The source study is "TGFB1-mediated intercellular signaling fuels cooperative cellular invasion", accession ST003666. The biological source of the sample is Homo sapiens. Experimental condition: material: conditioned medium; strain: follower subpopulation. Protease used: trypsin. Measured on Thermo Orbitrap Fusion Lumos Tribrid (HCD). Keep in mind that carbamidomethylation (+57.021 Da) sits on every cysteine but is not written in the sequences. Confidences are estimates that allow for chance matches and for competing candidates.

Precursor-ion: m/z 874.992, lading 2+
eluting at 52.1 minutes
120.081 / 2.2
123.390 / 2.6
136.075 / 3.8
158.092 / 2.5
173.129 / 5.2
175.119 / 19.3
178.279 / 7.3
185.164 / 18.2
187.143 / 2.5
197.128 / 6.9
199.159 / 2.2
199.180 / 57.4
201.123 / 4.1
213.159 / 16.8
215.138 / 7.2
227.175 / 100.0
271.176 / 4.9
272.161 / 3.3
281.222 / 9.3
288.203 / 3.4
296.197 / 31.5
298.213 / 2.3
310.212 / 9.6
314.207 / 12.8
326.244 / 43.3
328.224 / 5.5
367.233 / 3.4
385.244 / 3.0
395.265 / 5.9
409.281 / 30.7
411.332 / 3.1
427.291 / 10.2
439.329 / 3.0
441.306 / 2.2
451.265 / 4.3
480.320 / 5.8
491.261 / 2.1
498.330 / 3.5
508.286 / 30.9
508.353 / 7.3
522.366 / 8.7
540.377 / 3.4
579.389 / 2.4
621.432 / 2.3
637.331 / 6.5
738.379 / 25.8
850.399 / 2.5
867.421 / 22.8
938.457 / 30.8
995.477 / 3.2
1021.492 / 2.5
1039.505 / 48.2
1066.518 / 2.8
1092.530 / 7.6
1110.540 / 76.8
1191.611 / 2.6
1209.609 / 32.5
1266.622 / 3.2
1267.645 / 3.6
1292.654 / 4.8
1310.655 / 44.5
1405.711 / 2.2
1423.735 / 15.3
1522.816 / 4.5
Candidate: LLVITVATAETEGYLR
Chance of being right: 99%
Chemical formula: C79H133N19O25
Calculated mass: 1747.9720 Da
Matched intensity: 86%
Backbone bonds with an ion: 14 of 15
Protein's organism: Homo sapiens
Order not fixed by the main ion series: none
Annotation: 136.075 is Imm-Y | 158.092 is y(1)-NH3 | 173.129 is int. TV-CO | 175.119 is y(1) | 185.164 is int. LV-CO | 187.143 is int. IT-CO | 197.128 is int. IT-H2O | 199.180 is a(2) | 201.123 is int. TV | 213.159 is int. LV | 215.138 is int. IT | 227.175 is b(2) | 271.176 is y(2)-NH3 | 272.161 is int. TVA | 288.203 is y(2) | 296.197 is int. VIT-H2O | 314.207 is int. VIT | 326.244 is b(3) | 385.244 is int. ITVA | 411.332 is a(4) | 427.291 is int. LVIT | 439.329 is b(4) | 451.265 is y(3) | 491.261 is y(4)-NH3 | 508.286 is y(4) | 522.366 is b(5)-H2O | 540.377 is b(5) | 621.432 is b(6)-H2O | 637.331 is y(5) | 738.379 is y(6) | 850.399 is y(7)-NH3 | 867.421 is y(7) | 938.457 is y(8) | 1021.492 is y(9)-H2O | 1039.505 is y(9) | 1092.530 is y(10)-H2O | 1110.540 is y(10) | 1209.609 is y(11) | 1292.654 is y(12)-H2O | 1310.655 is y(12) | 1423.735 is y(13) | 1522.816 is y(14)